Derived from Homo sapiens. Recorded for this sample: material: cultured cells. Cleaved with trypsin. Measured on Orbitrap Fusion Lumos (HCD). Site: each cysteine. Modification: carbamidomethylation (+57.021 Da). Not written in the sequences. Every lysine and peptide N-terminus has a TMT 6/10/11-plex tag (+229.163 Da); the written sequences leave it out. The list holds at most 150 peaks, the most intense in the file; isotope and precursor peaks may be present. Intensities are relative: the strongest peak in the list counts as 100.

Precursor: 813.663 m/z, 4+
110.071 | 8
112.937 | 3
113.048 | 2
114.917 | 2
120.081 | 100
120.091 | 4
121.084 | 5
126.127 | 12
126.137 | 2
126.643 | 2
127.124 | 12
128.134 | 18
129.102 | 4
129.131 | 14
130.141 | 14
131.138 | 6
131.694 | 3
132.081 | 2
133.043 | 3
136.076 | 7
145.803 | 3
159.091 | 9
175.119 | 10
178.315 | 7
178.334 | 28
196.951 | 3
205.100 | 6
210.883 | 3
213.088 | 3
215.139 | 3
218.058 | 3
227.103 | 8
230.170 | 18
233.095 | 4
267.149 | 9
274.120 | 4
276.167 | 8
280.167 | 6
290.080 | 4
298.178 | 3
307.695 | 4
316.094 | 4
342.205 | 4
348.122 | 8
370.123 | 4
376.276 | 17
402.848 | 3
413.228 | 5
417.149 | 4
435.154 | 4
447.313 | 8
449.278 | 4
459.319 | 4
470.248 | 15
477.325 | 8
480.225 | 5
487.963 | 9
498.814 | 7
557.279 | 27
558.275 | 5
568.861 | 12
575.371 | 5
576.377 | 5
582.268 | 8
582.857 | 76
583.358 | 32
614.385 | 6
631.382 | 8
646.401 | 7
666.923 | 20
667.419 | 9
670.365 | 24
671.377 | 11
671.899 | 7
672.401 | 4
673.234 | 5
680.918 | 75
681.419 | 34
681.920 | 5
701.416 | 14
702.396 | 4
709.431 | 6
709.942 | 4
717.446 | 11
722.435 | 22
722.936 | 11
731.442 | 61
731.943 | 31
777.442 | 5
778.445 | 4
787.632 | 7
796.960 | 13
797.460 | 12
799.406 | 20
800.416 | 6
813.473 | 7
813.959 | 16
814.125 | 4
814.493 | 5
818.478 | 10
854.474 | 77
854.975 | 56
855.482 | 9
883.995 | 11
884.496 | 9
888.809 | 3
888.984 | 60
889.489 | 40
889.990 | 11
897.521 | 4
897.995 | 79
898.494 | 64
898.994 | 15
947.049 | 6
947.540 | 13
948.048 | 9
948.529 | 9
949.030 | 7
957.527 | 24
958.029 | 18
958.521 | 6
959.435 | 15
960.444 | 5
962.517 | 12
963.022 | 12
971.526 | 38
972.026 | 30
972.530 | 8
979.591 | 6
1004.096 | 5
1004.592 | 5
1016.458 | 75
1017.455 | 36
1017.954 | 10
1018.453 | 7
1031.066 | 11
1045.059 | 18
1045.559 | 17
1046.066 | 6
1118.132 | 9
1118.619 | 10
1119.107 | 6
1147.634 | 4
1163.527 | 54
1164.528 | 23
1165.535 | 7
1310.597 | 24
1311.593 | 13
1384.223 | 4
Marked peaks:
  110.071 immonium H
  120.081 immonium F
  121.084 immonium F isotope
  126.127 tag reporter
  127.124 tag reporter
  128.134 tag reporter
  129.131 tag reporter
  130.141 tag reporter
  131.138 tag reporter
  133.043 immonium C(cam)
  175.119 y1
  205.100 int. TM-CO
  218.058 int. GC
  230.170 tag ion
  233.095 int. TM
  276.167 y2
  280.167 int. PVT-H2O
  290.080 int. CE
  298.178 int. PVT
  348.122 int. TMD
  413.228 y3
  435.154 int. TMDS
  449.278 b8^2+
  470.248 y4
  480.225 y8^2+
  498.814 b9^2+
  557.279 y5
  582.268 y10^2+
  582.857 b11^2+
  583.358 b11^2+ isotope
  631.382 b12^2+
  670.365 y6
  680.918 b13^2+
  681.419 b13^2+ isotope
  681.920 b13^2+ 2nd isotope
  722.435 b14-H2O^2+
  722.936 b14-H2O^2+ isotope
  731.442 b14^2+
  731.943 b14^2+ isotope
  796.960 b15^2+
  797.460 b15^2+ isotope
  799.406 y7
  800.416 y7 isotope
  854.474 b16^2+
  854.975 b16^2+ isotope
  855.482 b16^2+ 2nd isotope
  888.984 b17-H2O^2+
  889.489 b17-H2O^2+ isotope
  889.990 b17-H2O^2+ 2nd isotope
  897.995 b17^2+
  898.494 b17^2+ isotope
  898.994 b17^2+ 2nd isotope
  959.435 y8
  960.444 y8 isotope
  962.517 b18-H2O^2+
  963.022 b18-H2O^2+ isotope
  971.526 b18^2+
  972.026 b18^2+ isotope
  972.530 b18^2+ 2nd isotope
  979.591 b9-NH3
  1016.458 y9
  1017.455 y9 isotope
  1018.453 y9 2nd isotope
  1045.059 b19^2+
  1045.559 b19^2+ isotope
  1046.066 b19^2+ 2nd isotope
  1163.527 y10
  1164.528 y10 isotope
  1165.535 y10 2nd isotope
  1310.597 y11
  1311.593 y11 isotope
Possible sequences:
#1 AGGVGGLRVPAPVTMDSFFFGCELSGHTR [99%]
Molecular formula: C141[13C]4H224N39[15N]O41S2; Theoretical neutral mass: 3250.6219 Da; Share of listed intensity explained: 74%; Cleavages seen: 20 of 28; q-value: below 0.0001; Taxon: Homo sapiens; Order not fixed by the main ion series: A1-R8, P10-A11